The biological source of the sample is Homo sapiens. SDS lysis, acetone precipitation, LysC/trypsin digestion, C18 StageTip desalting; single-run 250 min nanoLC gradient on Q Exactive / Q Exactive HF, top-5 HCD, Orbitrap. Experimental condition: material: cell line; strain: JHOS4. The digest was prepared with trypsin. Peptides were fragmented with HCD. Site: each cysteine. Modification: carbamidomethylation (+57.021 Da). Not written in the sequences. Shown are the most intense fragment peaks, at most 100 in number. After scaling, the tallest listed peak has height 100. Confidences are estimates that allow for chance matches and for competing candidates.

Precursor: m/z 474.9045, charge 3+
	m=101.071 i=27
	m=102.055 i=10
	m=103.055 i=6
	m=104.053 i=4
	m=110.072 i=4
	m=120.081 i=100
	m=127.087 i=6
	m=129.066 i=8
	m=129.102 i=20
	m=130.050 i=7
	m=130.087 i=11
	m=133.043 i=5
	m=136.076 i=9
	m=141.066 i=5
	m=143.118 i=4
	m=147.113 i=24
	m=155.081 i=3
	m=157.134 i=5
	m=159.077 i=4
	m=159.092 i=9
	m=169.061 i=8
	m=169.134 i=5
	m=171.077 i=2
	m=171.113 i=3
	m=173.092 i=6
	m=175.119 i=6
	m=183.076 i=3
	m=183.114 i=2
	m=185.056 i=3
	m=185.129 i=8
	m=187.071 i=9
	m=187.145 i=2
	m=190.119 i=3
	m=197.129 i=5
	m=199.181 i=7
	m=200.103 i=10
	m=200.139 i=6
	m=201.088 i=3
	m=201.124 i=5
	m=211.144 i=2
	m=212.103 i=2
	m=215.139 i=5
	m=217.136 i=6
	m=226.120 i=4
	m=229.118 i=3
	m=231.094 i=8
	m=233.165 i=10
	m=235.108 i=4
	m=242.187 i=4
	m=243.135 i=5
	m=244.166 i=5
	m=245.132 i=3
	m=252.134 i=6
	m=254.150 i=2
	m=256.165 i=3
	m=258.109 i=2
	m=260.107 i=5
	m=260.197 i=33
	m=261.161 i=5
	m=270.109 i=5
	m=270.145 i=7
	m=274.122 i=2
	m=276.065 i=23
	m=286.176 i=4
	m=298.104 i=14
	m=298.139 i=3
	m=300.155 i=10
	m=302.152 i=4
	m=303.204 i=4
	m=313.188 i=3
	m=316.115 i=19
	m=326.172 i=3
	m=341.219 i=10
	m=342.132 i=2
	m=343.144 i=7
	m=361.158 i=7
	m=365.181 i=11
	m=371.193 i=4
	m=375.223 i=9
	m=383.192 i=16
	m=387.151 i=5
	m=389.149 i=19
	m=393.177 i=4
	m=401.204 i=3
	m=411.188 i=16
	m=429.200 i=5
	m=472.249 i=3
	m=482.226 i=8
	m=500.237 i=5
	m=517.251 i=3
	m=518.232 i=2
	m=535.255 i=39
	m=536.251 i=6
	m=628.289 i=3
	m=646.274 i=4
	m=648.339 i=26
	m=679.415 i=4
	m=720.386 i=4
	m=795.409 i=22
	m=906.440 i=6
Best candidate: EGEIAQFLCDIK (firm)
Elemental formula: C62H99N15O21S
Theoretical neutral mass: 1421.6861 Da
Error: +3.9 ppm
Matched intensity: 66%
Backbone bonds with an ion: 10 of 11
Protein match: AH receptor-interacting protein (AIP, O00170)
Position in protein: 82-93
Species: Homo sapiens
Measured neutral mass: 1421.692 Da
Order not fixed by the main ion series: E1-G2
Peaks accounted for: Imm-Q = 101.07, a(1) = 102.06, Imm-F = 120.08, y(1)-H2O = 129.10, y(1)-NH3 = 130.09, Imm-C(cam) = 133.04, y(1) = 147.11, internal-IA-CO = 157.13, a(2) = 159.08, b(2)-H2O = 169.06, internal-IA = 185.13, b(2) = 187.07, internal-AQ = 200.10, internal-DI-CO = 201.12, internal-EI-CO = 215.14, internal-DI = 229.12, internal-FL-CO = 233.17, y(2)-H2O = 242.19, internal-EI = 243.14, y(2) = 260.20, internal-FL = 261.16, internal-LC = 274.12, internal-CD = 276.07, b(3)-H2O = 298.10, internal-GEI = 300.16, internal-IAQ = 313.19, b(3) = 316.12, internal-GEIA = 371.19, y(3) = 375.22, internal-LCD = 389.15, a(4) = 401.20, b(4)-H2O = 411.19, b(4) = 429.20, b(5)-H2O = 482.23, b(5) = 500.24, y(4)-NH3 = 518.23, y(4) = 535.26, b(6) = 628.29, y(5) = 648.34, y(6) = 795.41, y(7)-NH3 = 906.44